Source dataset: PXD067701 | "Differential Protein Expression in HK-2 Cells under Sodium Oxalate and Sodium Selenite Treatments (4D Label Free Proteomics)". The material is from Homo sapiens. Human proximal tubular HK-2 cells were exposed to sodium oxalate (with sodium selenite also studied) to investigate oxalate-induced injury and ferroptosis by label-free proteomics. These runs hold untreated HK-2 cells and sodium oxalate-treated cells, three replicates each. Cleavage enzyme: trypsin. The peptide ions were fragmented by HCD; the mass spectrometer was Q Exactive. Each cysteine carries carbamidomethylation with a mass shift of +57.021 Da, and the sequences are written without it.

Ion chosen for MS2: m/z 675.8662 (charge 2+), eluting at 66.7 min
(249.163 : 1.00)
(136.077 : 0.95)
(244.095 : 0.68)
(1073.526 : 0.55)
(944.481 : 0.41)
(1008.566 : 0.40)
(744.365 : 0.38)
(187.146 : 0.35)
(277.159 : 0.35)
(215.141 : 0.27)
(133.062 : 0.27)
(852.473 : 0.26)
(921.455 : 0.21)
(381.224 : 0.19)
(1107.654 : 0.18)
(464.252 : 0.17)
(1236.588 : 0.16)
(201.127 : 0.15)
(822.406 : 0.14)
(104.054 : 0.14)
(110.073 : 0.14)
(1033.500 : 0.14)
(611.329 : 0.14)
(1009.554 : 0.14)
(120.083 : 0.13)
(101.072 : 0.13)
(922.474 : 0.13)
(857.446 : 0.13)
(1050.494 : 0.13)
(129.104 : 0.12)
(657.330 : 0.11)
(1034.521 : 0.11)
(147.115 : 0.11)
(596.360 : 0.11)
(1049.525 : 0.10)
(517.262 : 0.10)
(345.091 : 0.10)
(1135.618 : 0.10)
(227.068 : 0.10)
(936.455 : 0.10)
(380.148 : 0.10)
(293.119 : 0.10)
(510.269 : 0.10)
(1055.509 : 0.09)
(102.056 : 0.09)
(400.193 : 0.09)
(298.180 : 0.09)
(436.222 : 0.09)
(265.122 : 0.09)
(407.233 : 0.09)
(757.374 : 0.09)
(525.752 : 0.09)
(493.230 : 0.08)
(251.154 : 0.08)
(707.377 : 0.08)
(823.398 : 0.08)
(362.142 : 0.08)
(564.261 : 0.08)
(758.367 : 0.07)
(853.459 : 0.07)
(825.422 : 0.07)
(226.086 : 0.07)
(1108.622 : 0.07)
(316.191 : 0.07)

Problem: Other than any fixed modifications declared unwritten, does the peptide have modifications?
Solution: Negative.

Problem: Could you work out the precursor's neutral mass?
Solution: Result 1349.718 Da; calc: (m/z − 1.00728) × 2.

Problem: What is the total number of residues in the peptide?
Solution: The peptide is 12 residues long.

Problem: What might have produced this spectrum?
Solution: DQVGVIQFGPYK
Confidence: confident

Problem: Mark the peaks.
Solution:
- 147.115: y1
- 407.233: y3
- 464.252: y4
- 611.329: y5
- 852.473: y7
- 1008.566: y9
- 1107.654: y10
- 244.095: b2
- 400.193: b4
- 944.481: b9
- 129.104: y1-18
- 226.086: b2-18
- 227.068: b2-17
- 101.072: imm Q
- 120.083: imm F
- 136.077: imm Y

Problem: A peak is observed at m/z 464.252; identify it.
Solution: The identity of the m/z 464.252 peak is y4: the last 4 residues (GPYK), charge 1+.

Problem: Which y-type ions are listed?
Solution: y1, y3, y4, y5, y7, y9 and y10.